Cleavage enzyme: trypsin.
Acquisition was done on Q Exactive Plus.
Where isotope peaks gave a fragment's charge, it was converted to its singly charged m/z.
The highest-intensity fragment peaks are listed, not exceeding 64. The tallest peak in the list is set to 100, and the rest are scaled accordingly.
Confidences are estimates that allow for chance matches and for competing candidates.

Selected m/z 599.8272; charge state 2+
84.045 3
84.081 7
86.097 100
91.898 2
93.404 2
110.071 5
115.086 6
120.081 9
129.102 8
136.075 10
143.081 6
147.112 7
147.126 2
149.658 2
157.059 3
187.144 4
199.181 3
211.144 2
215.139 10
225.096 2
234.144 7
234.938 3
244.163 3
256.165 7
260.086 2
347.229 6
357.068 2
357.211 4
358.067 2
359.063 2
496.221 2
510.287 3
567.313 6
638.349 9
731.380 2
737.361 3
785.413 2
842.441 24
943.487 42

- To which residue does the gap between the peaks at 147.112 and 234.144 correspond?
  That is a gap of 87.032, so it matches serine (S) (residue mass 87.032).

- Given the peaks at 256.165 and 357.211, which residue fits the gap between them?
  A residue mass of 101.048, that of threonine (T), matches the observed gap of 101.046.

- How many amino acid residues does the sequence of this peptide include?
  Its length is 12 residues.

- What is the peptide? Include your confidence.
  AAITGFAGYISK, 99%

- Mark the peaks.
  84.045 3 unknown
84.081 7 imm(K-NH3)
86.097 100 imm(L/I)
91.898 2 unknown
93.404 2 unknown
110.071 5 unknown
115.086 6 a2+
120.081 9 imm(F)
129.102 8 y1-H2O+
136.075 10 imm(Y)
143.081 6 b2+
147.112 7 y1+
147.126 2 unknown
149.658 2 unknown
157.059 3 unknown
187.144 4 IT-CO internal
199.181 3 unknown
211.144 2 unknown
215.139 10 IT internal
225.096 2 unknown
234.144 7 y2+
234.938 3 unknown
244.163 3 unknown
256.165 7 b3+
260.086 2 unknown
347.229 6 y3+
357.068 2 unknown
357.211 4 b4+
358.067 2 unknown
359.063 2 unknown
496.221 2 unknown
510.287 3 y4+
567.313 6 y5+
638.349 9 y6+
731.380 2 unknown
737.361 3 unknown
785.413 2 y7+
842.441 24 y8+
943.487 42 y9+

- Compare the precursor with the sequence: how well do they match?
  The expected m/z is 599.8270, making the error +0.4 ppm.

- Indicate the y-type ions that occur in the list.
  y1, y2, y3, y4, y5, y6, y7, y8 and y9.